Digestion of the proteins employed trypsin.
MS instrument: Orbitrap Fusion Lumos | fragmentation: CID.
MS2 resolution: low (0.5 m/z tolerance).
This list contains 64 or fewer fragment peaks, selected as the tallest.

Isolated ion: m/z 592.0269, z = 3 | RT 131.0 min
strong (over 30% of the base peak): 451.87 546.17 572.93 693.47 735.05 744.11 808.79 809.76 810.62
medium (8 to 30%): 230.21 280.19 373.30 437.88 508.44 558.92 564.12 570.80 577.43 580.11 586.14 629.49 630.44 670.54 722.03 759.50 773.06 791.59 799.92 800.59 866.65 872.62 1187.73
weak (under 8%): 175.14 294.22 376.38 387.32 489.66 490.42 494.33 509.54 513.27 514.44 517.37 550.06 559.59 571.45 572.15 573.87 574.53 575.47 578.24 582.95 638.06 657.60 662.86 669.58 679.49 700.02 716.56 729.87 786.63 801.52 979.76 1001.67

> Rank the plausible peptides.
[TMT6plex]-K[TMT6plex]WEIELQTLR, very strong

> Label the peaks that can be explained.
175.14 (y1+), 294.22 (b1++), 387.32 (b2++), 451.87 (b3++), 508.44 (b4++), 517.37 (y4+), 559.59 (a1+), 564.12 (b5-H2O++), 572.93 (b5++), 629.49 (b6++), 693.47 (b7++), 735.05 (b8-H2O++), 744.11 (b8++), 759.50 (y6+), 791.59 (b9-H2O++), 800.59 (b9++), 872.62 (y7+), 1001.67 (y8+), 1187.73 (y9+)

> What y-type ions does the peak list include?
y1, y4, y6, y7, y8 and y9.

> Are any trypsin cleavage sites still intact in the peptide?
Missed after K1; count 1.